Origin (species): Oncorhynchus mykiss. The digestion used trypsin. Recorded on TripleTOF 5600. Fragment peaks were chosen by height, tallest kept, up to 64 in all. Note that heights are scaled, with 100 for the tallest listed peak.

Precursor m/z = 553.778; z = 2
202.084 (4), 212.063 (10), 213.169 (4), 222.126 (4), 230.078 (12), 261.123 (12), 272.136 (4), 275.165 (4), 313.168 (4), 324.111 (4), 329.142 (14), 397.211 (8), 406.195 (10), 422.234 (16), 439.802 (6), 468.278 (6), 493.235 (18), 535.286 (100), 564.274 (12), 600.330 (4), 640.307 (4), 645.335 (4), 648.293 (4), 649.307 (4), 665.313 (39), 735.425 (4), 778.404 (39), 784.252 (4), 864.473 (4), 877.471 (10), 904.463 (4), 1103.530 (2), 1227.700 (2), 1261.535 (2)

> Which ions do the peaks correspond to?
- a2, 202.084
- b2-H2O, 212.063
- b2, 230.078
- b3, 329.142
- y5, 493.235
- y6, 564.274
- y7-NH3, 648.293
- y7, 665.313
- y8, 778.404
- y9, 877.471

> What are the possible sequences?
1. DNVLTASSGSR (firm)

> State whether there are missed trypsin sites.
Missed cleavages: none.

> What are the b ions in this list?
b2 and b3.